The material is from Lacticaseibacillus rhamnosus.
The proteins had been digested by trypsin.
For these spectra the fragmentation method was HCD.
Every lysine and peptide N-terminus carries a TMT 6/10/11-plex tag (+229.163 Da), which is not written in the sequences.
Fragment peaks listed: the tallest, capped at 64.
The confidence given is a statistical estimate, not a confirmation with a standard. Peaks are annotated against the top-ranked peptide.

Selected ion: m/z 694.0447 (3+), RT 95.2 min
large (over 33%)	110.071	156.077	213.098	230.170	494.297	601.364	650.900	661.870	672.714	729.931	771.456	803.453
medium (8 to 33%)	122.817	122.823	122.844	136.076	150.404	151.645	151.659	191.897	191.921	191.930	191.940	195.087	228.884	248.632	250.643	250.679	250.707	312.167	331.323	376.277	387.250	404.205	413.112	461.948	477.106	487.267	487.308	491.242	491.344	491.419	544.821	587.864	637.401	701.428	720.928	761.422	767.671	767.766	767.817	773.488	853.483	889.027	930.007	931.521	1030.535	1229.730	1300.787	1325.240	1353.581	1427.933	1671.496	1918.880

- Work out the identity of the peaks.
  y1 +H	156.077
y2 +G	213.098
y3 +V	312.167
b3 +AKD	773.488
b3^2	387.250
b5^2 +VD	494.297
b6^2 +T	544.821
b7^2 +L	601.364
b8 +V	1300.787
b8^2	650.900
b9^2 +T	701.428
b10^2 +G	729.931
b11^2 +M(+15.99)	803.453
y2-H2O	195.087
b10-H2O^2	720.928
p-CH4SO^3	672.714
imm. H	110.071
imm. Y	136.076
tag ion	230.170

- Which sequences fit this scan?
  {"AKDVDTLVTGM(+15.99)YVGH": "very high"}

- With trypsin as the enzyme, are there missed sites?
  1, on the C-terminal side of K2.

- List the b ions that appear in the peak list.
  b3, b5, b6, b7, b8, b9, b10 and b11.